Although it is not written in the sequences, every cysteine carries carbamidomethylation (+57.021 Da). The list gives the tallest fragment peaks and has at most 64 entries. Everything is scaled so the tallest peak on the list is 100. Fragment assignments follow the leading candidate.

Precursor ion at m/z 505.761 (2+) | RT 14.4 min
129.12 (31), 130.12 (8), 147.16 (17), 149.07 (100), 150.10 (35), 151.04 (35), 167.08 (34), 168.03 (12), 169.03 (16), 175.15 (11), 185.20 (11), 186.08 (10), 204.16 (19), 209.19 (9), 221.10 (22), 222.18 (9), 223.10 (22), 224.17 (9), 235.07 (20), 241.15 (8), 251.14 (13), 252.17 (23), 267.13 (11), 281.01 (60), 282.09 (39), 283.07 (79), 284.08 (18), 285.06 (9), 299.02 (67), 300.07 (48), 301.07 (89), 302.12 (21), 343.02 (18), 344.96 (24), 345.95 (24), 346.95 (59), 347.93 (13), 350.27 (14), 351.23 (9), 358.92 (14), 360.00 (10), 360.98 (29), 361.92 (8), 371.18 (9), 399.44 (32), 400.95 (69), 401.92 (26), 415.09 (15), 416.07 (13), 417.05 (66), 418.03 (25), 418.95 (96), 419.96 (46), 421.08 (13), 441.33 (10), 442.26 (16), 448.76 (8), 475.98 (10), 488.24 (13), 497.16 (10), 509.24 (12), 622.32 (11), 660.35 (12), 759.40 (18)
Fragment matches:
147.16 → y1 +K
204.16 → y2 +G
509.24 → y5 +ASF
622.32 → y6 +L
759.40 → y7 +H
448.76 → y8++ +H
252.17 → b2 +NH
660.35 → b6
129.12 → y1-H2O
235.07 → b2-NH3
371.18 → b3-H2O
Assignment: NHHLASFGK (very likely, 90%)
Molecular formula: C45H67N15O12 | Theoretical neutral mass: 1009.5094 Da | Share of listed intensity explained: 11% | Bonds covered: 7 of 8 | Protein's organism: Homo sapiens | Residues the ladder does not order: A5-S6

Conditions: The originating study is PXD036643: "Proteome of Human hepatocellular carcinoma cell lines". The analysed material came from Homo sapiens. Recorded for this sample: run type: fraction series; strain: HCCLM3; material: cultured cells; health: hepatocellular carcinoma; medium: DMEM with 10% fetal bovine serum; extract: whole-cell lysate tryptic peptides, high-pH reversed-phase fractionated; fraction: 4. Protein digestion was performed with trypsin. MS instrument: Q Exactive HF | fragmentation: HCD. Fragment tolerance: 0.5 m/z.